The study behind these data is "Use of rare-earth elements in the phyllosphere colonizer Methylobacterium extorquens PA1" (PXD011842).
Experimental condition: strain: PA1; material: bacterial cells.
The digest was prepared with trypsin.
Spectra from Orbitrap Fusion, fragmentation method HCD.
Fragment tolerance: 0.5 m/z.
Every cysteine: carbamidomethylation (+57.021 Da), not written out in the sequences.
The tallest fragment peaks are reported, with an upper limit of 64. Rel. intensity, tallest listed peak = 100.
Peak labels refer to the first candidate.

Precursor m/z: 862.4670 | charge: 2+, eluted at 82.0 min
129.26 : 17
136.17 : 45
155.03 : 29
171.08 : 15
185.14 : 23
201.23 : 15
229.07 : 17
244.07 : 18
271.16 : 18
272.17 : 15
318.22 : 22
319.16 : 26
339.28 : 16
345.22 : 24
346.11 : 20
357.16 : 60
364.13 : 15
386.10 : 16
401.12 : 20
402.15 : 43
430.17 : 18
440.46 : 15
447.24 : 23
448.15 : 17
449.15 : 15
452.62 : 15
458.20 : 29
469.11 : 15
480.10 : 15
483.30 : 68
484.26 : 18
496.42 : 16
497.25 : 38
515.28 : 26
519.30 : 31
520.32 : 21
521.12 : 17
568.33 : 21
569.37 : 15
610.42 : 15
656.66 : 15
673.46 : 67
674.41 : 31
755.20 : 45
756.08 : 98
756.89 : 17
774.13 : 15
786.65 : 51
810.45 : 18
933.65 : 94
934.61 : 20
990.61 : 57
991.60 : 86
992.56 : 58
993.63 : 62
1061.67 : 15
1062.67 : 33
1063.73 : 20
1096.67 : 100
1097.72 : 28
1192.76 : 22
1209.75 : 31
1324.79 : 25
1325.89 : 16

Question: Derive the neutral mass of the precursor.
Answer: Take the m/z, subtract 1.00728, multiply what remains by 2, and you get 1722.919 Da.

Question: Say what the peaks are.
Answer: 357.16 [y3 +PLK], 673.46 [y6 +SQT], 786.65 [y7 +I], 933.65 [y8 +F], 1096.67 [y9 +Y], 1209.75 [y10 +L], 1324.79 [y11 +D], 171.08 [b2 +LG], 515.28 [b5 +TQD], 129.26 [y1-18], 339.28 [y3-18], 568.33 [y5-18], 1192.76 [y10-17], 497.25 [b5-18], 610.42 [b6-18], 136.17 [imm Y], 674.41 [y6 isotope], 934.61 [y8 isotope], 1097.72 [y9 isotope], 1325.89 [y11 isotope]

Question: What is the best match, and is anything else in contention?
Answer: LGTQDLYFISQTPLK
How sure: near certain

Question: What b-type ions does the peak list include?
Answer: b2 and b5.

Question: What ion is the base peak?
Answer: The signal at m/z 1096.67 is annotated y9: the last 9 residues (YFISQTPLK), charge 1+.

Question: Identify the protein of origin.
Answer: Outer-membrane lipoprotein carrier protein LolA (KEC54_22675, A0AAX3WCF8), residues 197 to 211; it is shared, with other genes numbering 1.

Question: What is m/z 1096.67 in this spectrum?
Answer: What appears at m/z 1096.67 is y9, namely the last 9 residues (YFISQTPLK), charge 1+.